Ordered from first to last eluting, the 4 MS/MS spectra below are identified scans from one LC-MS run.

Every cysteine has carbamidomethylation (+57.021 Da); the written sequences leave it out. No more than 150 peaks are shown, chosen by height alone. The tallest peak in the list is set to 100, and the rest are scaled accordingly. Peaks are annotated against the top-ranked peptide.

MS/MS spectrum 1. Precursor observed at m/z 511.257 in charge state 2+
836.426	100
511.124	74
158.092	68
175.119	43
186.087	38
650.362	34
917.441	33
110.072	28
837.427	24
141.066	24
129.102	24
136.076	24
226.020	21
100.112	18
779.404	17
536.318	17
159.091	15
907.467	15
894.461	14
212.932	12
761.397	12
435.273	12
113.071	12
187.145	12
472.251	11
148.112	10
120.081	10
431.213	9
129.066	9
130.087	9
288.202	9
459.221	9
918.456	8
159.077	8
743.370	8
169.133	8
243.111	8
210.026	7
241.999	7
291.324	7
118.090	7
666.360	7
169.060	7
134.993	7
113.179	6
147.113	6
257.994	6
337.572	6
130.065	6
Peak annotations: 836.426 y7, 158.092 a2, 175.119 y1, 186.087 b2, 650.362 y5, 837.427 y7 isotope, 779.404 y6, 536.318 y4, 907.467 y8, 761.397 y6-H2O, 435.273 y3, 120.081 Imm-F, 129.066 internal AG, 288.202 y2, 243.111 b3, 169.060 b2-NH3
Proposed sequence: NAGENTFLR - 99%
Elemental formula: C43H68N14O15; Calculated monoisotopic mass: 1020.4989 Da; Bonds covered: 8 of 8; Order not shown by the fragments: none

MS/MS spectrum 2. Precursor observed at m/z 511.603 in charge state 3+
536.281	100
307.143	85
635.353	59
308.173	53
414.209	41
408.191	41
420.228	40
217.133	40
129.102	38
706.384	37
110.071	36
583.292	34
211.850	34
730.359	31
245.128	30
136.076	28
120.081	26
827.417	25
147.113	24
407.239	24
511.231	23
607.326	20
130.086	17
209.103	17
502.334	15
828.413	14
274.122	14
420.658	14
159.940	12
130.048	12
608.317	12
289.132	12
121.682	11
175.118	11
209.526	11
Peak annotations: 536.281 b5, 307.143 y2, 635.353 b6, 308.173 b3, 414.209 y6^2, 408.191 internal PFY, 420.228 y3, 217.133 internal PF-CO, 129.102 y1-H2O, 706.384 b7, 110.071 Imm-H, 583.292 y4, 730.359 y5, 245.128 internal PF, 136.076 Imm-Y, 120.081 Imm-F, 827.417 y6, 147.113 y1, 407.239 b4, 130.086 y1-NH3, 209.103 internal AH, 828.413 y6 isotope, 274.122 internal IC, 289.132 y2-H2O
Proposed sequence: VAHVEVAPFYICK - 99%
Elemental formula: C72H109N17O18S; Calculated monoisotopic mass: 1531.7857 Da; Bonds covered: 10 of 12; Order not shown by the fragments: V1-H3

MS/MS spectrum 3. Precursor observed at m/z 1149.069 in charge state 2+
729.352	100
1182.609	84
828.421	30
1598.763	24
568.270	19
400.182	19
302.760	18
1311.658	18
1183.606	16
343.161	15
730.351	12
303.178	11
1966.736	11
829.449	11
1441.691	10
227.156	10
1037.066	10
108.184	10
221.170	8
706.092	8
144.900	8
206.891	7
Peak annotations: 729.352 y6, 1182.609 y11, 828.421 y7, 1598.763 y15, 400.182 b4, 1311.658 y12, 1183.606 y11 isotope, 343.161 b3, 730.351 y6 isotope, 303.178 y2
Proposed sequence: NDLGLSVSAEEPSAVVPAEEQR - 90%
Elemental formula: C96H157N27O38; Calculated monoisotopic mass: 2296.1183 Da; Bonds covered: 8 of 21; Order not shown by the fragments: N1-L3, L5-V7, S8-E10, P12-V15, P17-E20, Q21-R22

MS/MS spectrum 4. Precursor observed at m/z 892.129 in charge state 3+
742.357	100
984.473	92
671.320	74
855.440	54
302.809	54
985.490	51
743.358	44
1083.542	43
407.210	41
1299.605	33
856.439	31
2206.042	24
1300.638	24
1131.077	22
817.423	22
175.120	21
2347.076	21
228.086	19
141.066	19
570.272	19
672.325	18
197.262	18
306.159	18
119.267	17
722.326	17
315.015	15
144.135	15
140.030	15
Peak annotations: 742.357 y6, 984.473 y8, 671.320 y5, 855.440 y7, 743.358 y6 isotope, 1083.542 y9, 407.210 y3, 856.439 y7 isotope, 175.120 y1, 141.066 b2-H2O, 570.272 y4, 672.325 y5 isotope, 306.159 y2, 722.326 b7
Proposed sequence: GTETYGLIQVTLVDTVELATYTMR - 90%
Elemental formula: C118H192N28O40S; Calculated monoisotopic mass: 2673.3571 Da; Bonds covered: 10 of 23; Order not shown by the fragments: G1-L7, I8-T15

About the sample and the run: Species in the dataset: Mus musculus and Rattus norvegicus. Sample conditions: genotype: T178B knockdown (shRNA); treatment: affinity purification with anti-PTPRS; method: Q Exactive HF-X, HCD top25. Proteins were proteolysed with trypsin.